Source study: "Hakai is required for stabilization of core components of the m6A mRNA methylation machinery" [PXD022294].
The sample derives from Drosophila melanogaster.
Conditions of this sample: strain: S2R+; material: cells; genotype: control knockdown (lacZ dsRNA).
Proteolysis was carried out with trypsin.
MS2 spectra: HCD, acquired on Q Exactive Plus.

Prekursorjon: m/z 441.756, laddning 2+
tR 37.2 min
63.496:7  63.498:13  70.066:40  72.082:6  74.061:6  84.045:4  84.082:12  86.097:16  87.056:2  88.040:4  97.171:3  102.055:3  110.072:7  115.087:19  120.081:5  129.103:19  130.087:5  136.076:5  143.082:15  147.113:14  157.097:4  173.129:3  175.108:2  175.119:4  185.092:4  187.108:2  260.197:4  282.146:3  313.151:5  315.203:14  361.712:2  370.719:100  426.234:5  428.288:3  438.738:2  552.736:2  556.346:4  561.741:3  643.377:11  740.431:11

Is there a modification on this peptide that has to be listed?
No modifications to list.

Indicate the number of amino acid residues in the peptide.
Residue count: 9.

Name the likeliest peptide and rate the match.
{"AAPSQIPAK": 0.99}

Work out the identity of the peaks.
70.066 = imm. P | 84.045 = imm. Q-17 | 84.082 = imm. K-17 | 86.097 = imm. L/I | 115.087 = a2 | 129.103 = y1-18 | 130.087 = y1-17 | 143.082 = b2 | 147.113 = y1 | 157.097 = internal PS-28 | 185.092 = internal PS | 313.151 = internal PSQ | 315.203 = y3 | 361.712 = y7-18(2+) | 370.719 = y7(2+) | 426.234 = internal PSQI | 428.288 = y4 | 556.346 = y5 | 643.377 = y6 | 740.431 = y7

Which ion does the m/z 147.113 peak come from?
At m/z 147.113: y1, corresponding to the last residue (K), charge 1+.

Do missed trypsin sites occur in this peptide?
No.

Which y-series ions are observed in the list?
y1, y3, y4, y5, y6 and y7.

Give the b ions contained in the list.
b2.